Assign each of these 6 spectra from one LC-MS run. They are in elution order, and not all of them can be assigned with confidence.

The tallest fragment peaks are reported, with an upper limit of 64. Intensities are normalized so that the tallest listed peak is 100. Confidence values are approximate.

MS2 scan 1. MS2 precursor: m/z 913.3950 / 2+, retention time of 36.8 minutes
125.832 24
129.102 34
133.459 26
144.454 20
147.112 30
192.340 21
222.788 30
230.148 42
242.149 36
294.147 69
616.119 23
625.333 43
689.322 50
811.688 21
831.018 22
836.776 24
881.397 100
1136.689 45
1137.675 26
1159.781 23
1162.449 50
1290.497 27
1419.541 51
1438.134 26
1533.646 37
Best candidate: GAIEN[Deamidated]C[Carbamidomethyl]C[Carbamidomethyl]RAEQEIM[Oxidation]K
ID confidence: 0.65
Next best: GAIENC[Carbamidomethyl]C[Carbamidomethyl]RAEQ[Deamidated]EIM[Oxidation]K, probability 0.05
Neutral mass: 1824.775 Da
Ion assignments (best match):
125.832 24 ?
129.102 34 y1-H2O
133.459 26 ?
144.454 20 ?
147.112 30 y1
192.340 21 ?
222.788 30 ?
230.148 42 y2-CH4SO
242.149 36 b3
294.147 69 y2
616.119 23 ?
625.333 43 ?
689.322 50 ?
811.688 21 ?
831.018 22 ?
836.776 24 ?
881.397 100 ?
1136.689 45 ?
1137.675 26 ?
1159.781 23 ?
1162.449 50 b10
1290.497 27 b11
1419.541 51 b12
1438.134 26 ?
1533.646 37 ?

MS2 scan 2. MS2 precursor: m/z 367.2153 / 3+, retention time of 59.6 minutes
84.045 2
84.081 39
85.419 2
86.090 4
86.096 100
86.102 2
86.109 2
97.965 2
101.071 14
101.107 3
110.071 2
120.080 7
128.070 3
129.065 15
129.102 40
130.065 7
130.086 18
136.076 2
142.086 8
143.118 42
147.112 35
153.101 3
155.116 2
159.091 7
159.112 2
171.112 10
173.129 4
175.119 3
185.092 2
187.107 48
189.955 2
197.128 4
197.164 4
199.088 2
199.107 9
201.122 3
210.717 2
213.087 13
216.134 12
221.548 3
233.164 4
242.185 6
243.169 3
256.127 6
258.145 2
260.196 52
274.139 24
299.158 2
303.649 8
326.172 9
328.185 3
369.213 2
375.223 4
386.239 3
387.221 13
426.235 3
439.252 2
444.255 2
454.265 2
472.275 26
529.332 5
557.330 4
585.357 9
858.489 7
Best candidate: AGLSK[Carboxymethyl]LPDLK
ID confidence: 0.75
Next best: nothing close
Neutral mass: 1098.624 Da
Ion assignments:
84.045 2 ?
84.081 39 immonium K-NH3
85.419 2 ?
86.090 4 ?
86.096 100 immonium L/I
86.102 2 ?
86.109 2 ?
97.965 2 ?
101.071 14 a2
101.107 3 immonium K
110.071 2 ?
120.080 7 ?
128.070 3 ?
129.065 15 b2
129.102 40 y1-H2O
130.065 7 ?
130.086 18 y1-NH3
136.076 2 ?
142.086 8 ?
143.118 42 internal GL-CO
147.112 35 y1
153.101 3 ?
155.116 2 ?
159.091 7 ?
159.112 2 ?
171.112 10 internal GL
173.129 4 internal LS-CO
175.119 3 ?
185.092 2 internal PD-CO
187.107 48 ?
189.955 2 ?
197.128 4 ?
197.164 4 ?
199.088 2 ?
199.107 9 ?
201.122 3 internal LS
210.717 2 ?
213.087 13 internal PD
216.134 12 ?
221.548 3 ?
233.164 4 ?
242.185 6 y2-H2O
243.169 3 y2-NH3
256.127 6 internal SK[Carboxymethyl]-H2O
258.145 2 b5++
260.196 52 y2
274.139 24 internal SK[Carboxymethyl]
299.158 2 ?
303.649 8 ?
326.172 9 internal LPD
328.185 3 ?
369.213 2 internal LSK[Carboxymethyl]-H2O
375.223 4 y3
386.239 3 ?
387.221 13 internal LSK[Carboxymethyl]
426.235 3 ?
439.252 2 internal LPDL
444.255 2 ?
454.265 2 y4-H2O
472.275 26 y4
529.332 5 ?
557.330 4 ?
585.357 9 y5
858.489 7 y7

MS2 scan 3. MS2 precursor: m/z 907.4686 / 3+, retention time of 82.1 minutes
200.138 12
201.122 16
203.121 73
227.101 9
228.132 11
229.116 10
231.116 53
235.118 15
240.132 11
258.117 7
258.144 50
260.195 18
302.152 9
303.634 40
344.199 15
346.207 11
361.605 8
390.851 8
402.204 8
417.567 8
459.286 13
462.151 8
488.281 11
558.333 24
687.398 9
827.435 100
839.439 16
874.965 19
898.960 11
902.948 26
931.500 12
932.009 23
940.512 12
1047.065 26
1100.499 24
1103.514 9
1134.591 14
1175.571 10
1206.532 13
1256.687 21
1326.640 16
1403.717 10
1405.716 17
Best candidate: none found
Neutral mass: 2719.384 Da

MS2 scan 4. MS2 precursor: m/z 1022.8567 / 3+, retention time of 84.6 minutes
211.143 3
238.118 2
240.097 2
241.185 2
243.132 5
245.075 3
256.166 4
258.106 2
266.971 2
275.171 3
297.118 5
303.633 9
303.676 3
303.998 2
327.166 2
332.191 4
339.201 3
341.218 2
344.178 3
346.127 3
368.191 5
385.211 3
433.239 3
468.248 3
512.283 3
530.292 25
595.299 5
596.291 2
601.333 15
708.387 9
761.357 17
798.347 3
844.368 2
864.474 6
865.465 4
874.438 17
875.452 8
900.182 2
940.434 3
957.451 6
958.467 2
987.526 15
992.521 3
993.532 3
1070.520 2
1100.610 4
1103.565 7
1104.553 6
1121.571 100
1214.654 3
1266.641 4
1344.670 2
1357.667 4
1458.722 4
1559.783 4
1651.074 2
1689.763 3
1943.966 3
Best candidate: EGIVKC[Carbamidomethyl]QYDLTLSKELSDAPAFISQ[Deamidated]PR
ID confidence: 0.25
Next best: PTQRTFPGC[Carbamidomethyl]TIRNTPSEPIHC[Carbamidomethyl]IVWAK, probability 0.10
Neutral mass: 3065.548 Da
Ion assignments (best match):
211.143 3 ?
238.118 2 ?
240.097 2 ?
241.185 2 ?
243.132 5 ?
245.075 3 ?
256.166 4 ?
258.106 2 ?
266.971 2 ?
275.171 3 ?
297.118 5 ?
303.633 9 ?
303.676 3 ?
303.998 2 ?
327.166 2 ?
332.191 4 ?
339.201 3 ?
341.218 2 ?
344.178 3 b6++
346.127 3 ?
368.191 5 ?
385.211 3 ?
433.239 3 ?
468.248 3 ?
512.283 3 ?
530.292 25 ?
595.299 5 y11++
596.291 2 ?
601.333 15 y5
708.387 9 ?
761.357 17 ?
798.347 3 ?
844.368 2 ?
864.474 6 ?
865.465 4 ?
874.438 17 b15-NH3++
875.452 8 ?
900.182 2 ?
940.434 3 ?
957.451 6 ?
958.467 2 ?
987.526 15 y9
992.521 3 ?
993.532 3 ?
1070.520 2 ?
1100.610 4 ?
1103.565 7 ?
1104.553 6 ?
1121.571 100 ?
1214.654 3 ?
1266.641 4 ?
1344.670 2 ?
1357.667 4 ?
1458.722 4 ?
1559.783 4 y14
1651.074 2 ?
1689.763 3 ?
1943.966 3 ?

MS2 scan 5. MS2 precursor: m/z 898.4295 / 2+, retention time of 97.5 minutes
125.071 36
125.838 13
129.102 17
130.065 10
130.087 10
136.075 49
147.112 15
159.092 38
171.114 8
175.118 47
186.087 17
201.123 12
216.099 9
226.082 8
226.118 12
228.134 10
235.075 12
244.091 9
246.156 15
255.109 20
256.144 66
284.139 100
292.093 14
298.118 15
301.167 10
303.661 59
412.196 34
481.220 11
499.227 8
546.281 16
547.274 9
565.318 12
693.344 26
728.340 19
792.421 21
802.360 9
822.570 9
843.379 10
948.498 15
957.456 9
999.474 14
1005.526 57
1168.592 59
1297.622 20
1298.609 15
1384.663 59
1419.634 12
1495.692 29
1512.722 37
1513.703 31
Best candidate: PWQSEYGGVVFGGWAR
ID confidence: 0.99
Next best: nothing close
Elemental formula: C85H114N22O22; Theoretical neutral mass: 1794.8478 Da; Error: -1.9 ppm; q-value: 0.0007; Protein match: RNA helicase aquarius (AQR, O60306); Location: 494-509; Species: Homo sapiens; Neutral mass: 1794.844 Da
Ion assignments:
125.071 36 ?
125.838 13 ?
129.102 17 ?
130.065 10 ?
130.087 10 ?
136.075 49 immonium Y
147.112 15 ?
159.092 38 immonium W
171.114 8 ?
175.118 47 y1
186.087 17 ?
201.123 12 ?
216.099 9 internal QS
226.082 8 ?
226.118 12 ?
228.134 10 ?
235.075 12 ?
244.091 9 ?
246.156 15 y2
255.109 20 ?
256.144 66 a2
284.139 100 b2
292.093 14 ?
298.118 15 ?
301.167 10 ?
303.661 59 ?
412.196 34 b3
481.220 11 b4-H2O
499.227 8 b4
546.281 16 y5
547.274 9 ?
565.318 12 ?
693.344 26 y6
728.340 19 ?
792.421 21 y7
802.360 9 ?
822.570 9 ?
843.379 10 ?
948.498 15 y9
957.456 9 ?
999.474 14 ?
1005.526 57 y10
1168.592 59 y11
1297.622 20 y12
1298.609 15 ?
1384.663 59 y13
1419.634 12 ?
1495.692 29 y14-NH3
1512.722 37 y14
1513.703 31 ?

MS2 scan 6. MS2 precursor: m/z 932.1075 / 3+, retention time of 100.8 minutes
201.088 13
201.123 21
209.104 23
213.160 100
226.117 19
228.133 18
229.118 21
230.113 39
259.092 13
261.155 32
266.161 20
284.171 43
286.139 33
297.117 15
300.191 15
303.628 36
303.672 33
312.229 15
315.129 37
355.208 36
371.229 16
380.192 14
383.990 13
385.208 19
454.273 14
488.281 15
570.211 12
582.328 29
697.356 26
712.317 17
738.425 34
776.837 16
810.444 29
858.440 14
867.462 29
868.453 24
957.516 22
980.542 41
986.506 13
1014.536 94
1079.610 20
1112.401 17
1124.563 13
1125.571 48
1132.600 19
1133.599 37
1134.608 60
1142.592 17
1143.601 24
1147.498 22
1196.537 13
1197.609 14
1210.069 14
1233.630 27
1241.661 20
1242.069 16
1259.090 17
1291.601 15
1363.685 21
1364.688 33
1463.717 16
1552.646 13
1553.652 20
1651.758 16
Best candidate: LVVEM[Oxidation]GGRC[Carbamidomethyl]EFEEVQGFLDQVAHK via the M+1 peak
ID confidence: 0.40
Next best: LVVEM[Oxidation]GGR[Deamidated]C[Carbamidomethyl]EFEEVQGFLDQVAHK, probability 0.35
Neutral mass: 2793.301 Da (M+1 peak)
Ion assignments (best match):
201.088 13 ?
201.123 21 ?
209.104 23 ?
213.160 100 b2
226.117 19 ?
228.133 18 ?
229.118 21 ?
230.113 39 ?
259.092 13 ?
261.155 32 ?
266.161 20 y2-H2O
284.171 43 y2
286.139 33 ?
297.117 15 ?
300.191 15 ?
303.628 36 ?
303.672 33 ?
312.229 15 b3
315.129 37 ?
355.208 36 y3
371.229 16 ?
380.192 14 ?
383.990 13 ?
385.208 19 ?
454.273 14 y4
488.281 15 ?
570.211 12 ?
582.328 29 y5
697.356 26 y6
712.317 17 b12++
738.425 34 ?
776.837 16 b13++
810.444 29 y7
858.440 14 b8
867.462 29 ?
868.453 24 ?
957.516 22 y8
980.542 41 ?
986.506 13 ?
1014.536 94 y9
1079.610 20 ?
1112.401 17 ?
1124.563 13 y10-H2O
1125.571 48 y10-NH3
1132.600 19 ?
1133.599 37 ?
1134.608 60 ?
1142.592 17 y10
1143.601 24 y10 iso1
1147.498 22 ?
1196.537 13 ?
1197.609 14 ?
1210.069 14 ?
1233.630 27 ?
1241.661 20 y11
1242.069 16 ?
1259.090 17 ?
1291.601 15 ?
1363.685 21 ?
1364.688 33 ?
1463.717 16 ?
1552.646 13 b13
1553.652 20 b13 iso1
1651.758 16 b14

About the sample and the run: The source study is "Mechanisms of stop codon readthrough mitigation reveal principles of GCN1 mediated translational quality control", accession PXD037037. Species in the dataset: Caenorhabditis elegans and Homo sapiens. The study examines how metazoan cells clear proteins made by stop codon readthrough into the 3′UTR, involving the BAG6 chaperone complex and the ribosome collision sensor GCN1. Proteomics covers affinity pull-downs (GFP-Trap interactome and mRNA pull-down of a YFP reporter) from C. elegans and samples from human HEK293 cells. Proteins were digested with trypsin. The instrument in this experiment was Q Exactive HF; ions were fragmented by HCD.